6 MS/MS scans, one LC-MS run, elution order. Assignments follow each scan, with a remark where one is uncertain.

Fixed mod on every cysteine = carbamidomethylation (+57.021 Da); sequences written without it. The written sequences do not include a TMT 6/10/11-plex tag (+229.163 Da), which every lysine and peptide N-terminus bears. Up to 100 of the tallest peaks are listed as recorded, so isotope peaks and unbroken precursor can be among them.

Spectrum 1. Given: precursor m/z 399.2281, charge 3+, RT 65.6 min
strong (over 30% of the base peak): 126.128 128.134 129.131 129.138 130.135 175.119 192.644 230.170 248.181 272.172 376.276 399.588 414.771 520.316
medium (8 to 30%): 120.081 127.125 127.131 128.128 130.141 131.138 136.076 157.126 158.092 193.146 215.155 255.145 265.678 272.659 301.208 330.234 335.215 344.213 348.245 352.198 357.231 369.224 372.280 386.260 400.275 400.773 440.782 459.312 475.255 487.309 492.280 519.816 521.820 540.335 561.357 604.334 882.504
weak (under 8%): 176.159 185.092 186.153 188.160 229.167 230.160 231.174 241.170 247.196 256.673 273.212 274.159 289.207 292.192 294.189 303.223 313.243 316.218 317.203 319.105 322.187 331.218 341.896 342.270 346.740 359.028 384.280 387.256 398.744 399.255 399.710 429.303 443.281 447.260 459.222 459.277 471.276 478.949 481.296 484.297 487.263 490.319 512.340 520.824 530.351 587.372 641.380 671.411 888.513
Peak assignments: no assignments
Likeliest peptide: not identified
Precursor neutral mass: 1194.662 Da

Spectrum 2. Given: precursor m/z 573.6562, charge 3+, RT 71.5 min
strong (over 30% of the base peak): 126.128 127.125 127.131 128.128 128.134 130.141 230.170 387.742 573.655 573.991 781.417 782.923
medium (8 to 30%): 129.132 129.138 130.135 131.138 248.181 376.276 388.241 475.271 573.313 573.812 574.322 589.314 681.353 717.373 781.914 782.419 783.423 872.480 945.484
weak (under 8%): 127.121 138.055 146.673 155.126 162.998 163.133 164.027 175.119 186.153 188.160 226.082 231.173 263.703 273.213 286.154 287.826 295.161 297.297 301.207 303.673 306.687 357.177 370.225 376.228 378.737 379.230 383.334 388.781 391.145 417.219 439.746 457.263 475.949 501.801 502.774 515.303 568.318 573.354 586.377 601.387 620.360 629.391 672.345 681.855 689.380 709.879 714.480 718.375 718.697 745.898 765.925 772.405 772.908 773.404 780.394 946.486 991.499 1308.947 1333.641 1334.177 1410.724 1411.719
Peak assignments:
y1: 376.276
y4^2+: 387.742
y6^2+: 501.801
y10^2+: 709.879
b1: 301.207
b3: 475.271
b4: 589.314
b5: 717.373
b7: 945.484
b10^2+: 672.345
y3-17: 629.391
y4-17^2+: 379.230
y5-17: 872.480
b2-18: 370.225
b3-18: 457.263
a1: 273.213
a5: 689.380
precursor^3+: 573.655
int. QID: 357.177
tag ion: 230.170
reporter ion: 126.128
reporter ion: 127.121
reporter ion: 127.125
reporter ion: 127.131
reporter ion: 128.128
reporter ion: 128.134
reporter ion: 129.132
reporter ion: 129.138
reporter ion: 130.135
reporter ion: 130.141
reporter ion: 131.138
tag ion iso1: 231.173
y4^2+ iso1: 388.241
precursor^3+ iso1: 573.991
precursor^3+ iso2: 574.322
b5 iso1: 718.375
b7 iso1: 946.486
Likeliest peptide: ASSNQIDQNRK, 0.85; else something unlisted, 0.15
Modifications: only the fixed ones
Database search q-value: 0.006
Protein: Tetratricopeptide repeat protein 14 (TTC14, Q96N46)
Position in protein: 523-533
Precursor neutral mass: 1717.947 Da

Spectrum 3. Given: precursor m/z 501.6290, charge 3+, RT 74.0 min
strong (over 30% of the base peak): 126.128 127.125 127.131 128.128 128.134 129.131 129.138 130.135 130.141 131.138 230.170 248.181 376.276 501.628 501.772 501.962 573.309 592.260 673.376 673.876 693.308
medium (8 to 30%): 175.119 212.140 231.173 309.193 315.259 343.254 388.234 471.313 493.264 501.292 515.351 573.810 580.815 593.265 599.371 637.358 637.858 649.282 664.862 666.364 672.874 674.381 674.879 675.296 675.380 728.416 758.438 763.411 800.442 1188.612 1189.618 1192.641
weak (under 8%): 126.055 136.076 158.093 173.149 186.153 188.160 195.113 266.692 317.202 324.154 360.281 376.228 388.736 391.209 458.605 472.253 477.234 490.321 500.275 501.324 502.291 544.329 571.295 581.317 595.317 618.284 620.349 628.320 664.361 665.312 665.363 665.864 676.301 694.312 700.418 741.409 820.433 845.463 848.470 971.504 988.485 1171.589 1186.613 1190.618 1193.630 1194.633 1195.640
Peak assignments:
y1: 376.276
y2^2+: 266.692
y4^2+: 388.234
y7^2+: 580.815
b1: 343.254
b2: 471.313
b3: 599.371
b4: 728.416
b6: 971.504
y2-17: 515.351
y4-17: 758.438
a1: 315.259
a4: 700.418
precursor^3+: 501.628
tag ion: 230.170
reporter ion: 126.128
reporter ion: 127.125
reporter ion: 127.131
reporter ion: 128.128
reporter ion: 128.134
reporter ion: 129.131
reporter ion: 129.138
reporter ion: 130.135
reporter ion: 130.141
reporter ion: 131.138
tag ion iso1: 231.173
y4^2+ iso1: 388.736
precursor^3+ iso1: 501.962
y7^2+ iso1: 581.317
Likeliest peptide: LQQENERK, 0.90
Modifications: only the fixed ones
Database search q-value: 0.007
Protein: cAMP-dependent protein kinase type II-beta regulatory subunit (PRKAR2B, P31323)
Position in protein: 39-46
Precursor neutral mass: 1501.865 Da

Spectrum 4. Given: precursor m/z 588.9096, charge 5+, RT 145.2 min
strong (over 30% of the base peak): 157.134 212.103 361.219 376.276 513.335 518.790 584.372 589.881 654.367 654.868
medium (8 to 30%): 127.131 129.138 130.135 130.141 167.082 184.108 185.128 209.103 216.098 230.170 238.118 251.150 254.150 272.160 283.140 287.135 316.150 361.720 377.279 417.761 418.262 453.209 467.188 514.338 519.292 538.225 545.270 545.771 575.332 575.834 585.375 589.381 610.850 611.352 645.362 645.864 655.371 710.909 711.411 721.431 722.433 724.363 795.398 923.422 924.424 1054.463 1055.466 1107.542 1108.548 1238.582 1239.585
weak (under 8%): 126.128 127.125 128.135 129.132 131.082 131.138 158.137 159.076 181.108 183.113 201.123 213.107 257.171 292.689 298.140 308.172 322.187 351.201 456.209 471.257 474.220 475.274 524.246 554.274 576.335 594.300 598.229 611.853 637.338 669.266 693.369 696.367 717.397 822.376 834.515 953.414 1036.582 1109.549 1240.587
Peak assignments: no assignments
Likeliest peptide: unassigned
Precursor neutral mass: 2939.512 Da

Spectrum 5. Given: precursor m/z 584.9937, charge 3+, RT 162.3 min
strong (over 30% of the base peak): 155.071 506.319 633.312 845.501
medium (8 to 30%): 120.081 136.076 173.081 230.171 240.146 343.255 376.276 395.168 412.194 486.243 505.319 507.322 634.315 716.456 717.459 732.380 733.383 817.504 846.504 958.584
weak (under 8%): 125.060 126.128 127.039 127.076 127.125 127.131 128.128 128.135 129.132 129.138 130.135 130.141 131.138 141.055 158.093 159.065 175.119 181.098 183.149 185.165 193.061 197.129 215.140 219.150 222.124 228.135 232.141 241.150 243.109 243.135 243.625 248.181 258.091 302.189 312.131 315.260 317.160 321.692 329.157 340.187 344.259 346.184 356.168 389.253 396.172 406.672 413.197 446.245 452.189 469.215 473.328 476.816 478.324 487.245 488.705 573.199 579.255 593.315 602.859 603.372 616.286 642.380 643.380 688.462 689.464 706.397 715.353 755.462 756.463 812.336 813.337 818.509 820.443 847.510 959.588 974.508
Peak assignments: no assignments
Likeliest peptide: no peptide assigned
Precursor neutral mass: 1751.959 Da

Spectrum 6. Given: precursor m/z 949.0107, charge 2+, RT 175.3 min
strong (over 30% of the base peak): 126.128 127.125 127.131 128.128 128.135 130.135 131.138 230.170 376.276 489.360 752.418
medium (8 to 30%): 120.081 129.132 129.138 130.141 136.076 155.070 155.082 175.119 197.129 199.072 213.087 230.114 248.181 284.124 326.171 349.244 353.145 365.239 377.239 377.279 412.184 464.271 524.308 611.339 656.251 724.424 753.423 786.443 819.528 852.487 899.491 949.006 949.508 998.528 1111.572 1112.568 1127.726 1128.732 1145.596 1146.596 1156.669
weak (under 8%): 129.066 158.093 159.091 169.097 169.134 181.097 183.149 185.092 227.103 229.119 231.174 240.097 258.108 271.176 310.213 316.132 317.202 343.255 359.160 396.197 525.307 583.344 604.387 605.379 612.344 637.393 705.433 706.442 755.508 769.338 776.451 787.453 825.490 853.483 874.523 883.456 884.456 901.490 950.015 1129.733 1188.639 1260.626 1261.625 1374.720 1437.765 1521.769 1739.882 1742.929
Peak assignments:
y1: 175.119
y6: 786.443
y8: 998.528
y9: 1145.596
y10: 1260.626
b1: 377.239
b2: 524.308
b3: 637.393
b4: 752.418
b5: 899.491
b7: 1111.572
y1-17: 158.093
y7-18: 883.456
y7-17: 884.456
a1: 349.244
a4: 724.424
precursor^2+: 949.006
int. PDI: 326.171
imm(F): 120.081
tag ion: 230.170
reporter ion: 126.128
reporter ion: 127.125
reporter ion: 127.131
reporter ion: 128.128
reporter ion: 128.135
reporter ion: 129.132
reporter ion: 129.138
reporter ion: 130.135
reporter ion: 130.141
reporter ion: 131.138
tag ion iso1: 231.174
b2 iso1: 525.307
b4 iso1: 753.423
y6 iso1: 787.453
precursor^2+ iso1: 949.508
precursor^2+ iso2: 950.015
y9 iso1: 1146.596
y10 iso1: 1261.625
Likeliest peptide: FFIDFPDILEQQR, 0.90
Modifications: only the fixed ones
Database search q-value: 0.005
Protein: Terminal nucleotidyltransferase 5C (TENT5C, Q5VWP2)
Position in protein: 274-286
Precursor neutral mass: 1896.007 Da

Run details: Species sampled: Homo sapiens. Recorded for this sample: material: lung tissue; clinical group: never-smoker lung adenocarcinoma without EGFR or ALK alteration; extract: tryptic peptides, high-pH reversed-phase fraction, global proteome; fraction: 10. Cleaved with trypsin. Precursors were fragmented using HCD; instrument: Q Exactive.